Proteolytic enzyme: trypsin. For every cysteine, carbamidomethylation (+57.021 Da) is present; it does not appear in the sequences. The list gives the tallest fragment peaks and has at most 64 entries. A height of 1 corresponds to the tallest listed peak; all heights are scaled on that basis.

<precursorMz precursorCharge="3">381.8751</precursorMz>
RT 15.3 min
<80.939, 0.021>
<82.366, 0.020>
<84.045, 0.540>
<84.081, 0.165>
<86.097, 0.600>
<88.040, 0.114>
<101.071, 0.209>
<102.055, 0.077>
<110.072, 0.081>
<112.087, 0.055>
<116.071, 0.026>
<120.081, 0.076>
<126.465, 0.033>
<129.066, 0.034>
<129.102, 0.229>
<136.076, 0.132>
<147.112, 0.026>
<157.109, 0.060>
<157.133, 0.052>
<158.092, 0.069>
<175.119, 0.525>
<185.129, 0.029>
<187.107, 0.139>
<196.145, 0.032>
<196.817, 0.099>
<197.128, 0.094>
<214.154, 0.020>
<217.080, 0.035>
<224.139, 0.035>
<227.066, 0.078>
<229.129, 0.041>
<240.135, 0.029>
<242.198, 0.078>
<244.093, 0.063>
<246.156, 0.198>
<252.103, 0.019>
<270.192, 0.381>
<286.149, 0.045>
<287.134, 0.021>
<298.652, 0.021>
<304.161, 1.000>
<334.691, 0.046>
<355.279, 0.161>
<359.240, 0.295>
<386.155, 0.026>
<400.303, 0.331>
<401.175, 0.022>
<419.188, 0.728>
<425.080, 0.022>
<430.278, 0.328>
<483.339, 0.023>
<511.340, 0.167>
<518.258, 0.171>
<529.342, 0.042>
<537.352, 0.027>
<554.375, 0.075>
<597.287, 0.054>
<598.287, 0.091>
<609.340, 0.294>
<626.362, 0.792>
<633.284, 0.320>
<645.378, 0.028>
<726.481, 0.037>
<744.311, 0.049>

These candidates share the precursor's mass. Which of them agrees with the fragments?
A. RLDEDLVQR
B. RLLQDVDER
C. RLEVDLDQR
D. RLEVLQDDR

B (RLLQDVDER).

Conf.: secure
Marked peaks: 175.12: y1; 304.16: y2; 419.19: y3; 518.26: y4; 633.28: y5; 270.19: b2; 511.34: b4; 626.36: b5; 157.11: y1-18; 158.09: y1-17; 286.15: y2-18; 287.13: y2-17; 401.18: y3-18; 744.31: y6-17; 609.34: b5-17; 242.20: a2; 355.28: a3; 483.34: a4; 244.09: int. QD; 84.05: immonium E-18; 86.10: immonium L/I; 88.04: immonium D; 101.07: immonium Q; 102.06: immonium E; 112.09: immonium R-17